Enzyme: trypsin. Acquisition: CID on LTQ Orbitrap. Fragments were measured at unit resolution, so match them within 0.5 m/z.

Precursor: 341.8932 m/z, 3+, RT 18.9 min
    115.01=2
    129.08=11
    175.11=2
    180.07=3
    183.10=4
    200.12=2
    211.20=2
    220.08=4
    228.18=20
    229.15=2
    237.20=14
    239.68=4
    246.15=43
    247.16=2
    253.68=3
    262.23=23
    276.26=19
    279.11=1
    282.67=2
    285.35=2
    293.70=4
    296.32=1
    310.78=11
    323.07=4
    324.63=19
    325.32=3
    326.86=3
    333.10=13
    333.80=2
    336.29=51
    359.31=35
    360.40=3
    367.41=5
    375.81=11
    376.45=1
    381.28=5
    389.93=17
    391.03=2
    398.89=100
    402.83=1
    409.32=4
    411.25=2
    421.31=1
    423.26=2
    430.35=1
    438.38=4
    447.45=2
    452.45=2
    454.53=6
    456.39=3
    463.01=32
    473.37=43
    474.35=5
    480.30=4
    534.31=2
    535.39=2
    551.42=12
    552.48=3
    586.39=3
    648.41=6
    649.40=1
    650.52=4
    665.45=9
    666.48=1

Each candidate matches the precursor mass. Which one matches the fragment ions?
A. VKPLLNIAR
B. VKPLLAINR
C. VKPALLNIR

The answer is VKPLLNIAR, option A. Matched b and y ions per candidate: 20 for A, 14 for B and 6 for C.

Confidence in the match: confident
Identified fragments: {"y7++": 398.89, "precursor-H2O+++": 336.29, "y2+": 246.15, "y4+": 473.37, "y3+": 359.31, "y8++": 463.01, "b2+ or y2-H2O+": 228.18, "b5++": 276.26, "b7++": 389.93, "y4++": 237.20, "b6++": 333.10, "b5+": 551.42, "b6+": 665.45, "y4+ iso1": 474.35, "b4+": 438.38, "y5++": 293.70, "b5+ iso1": 552.48, "b3+": 325.32, "y3+ iso1": 360.40, "y5+": 586.39, "y1+": 175.11, "b6+ iso1": 666.48}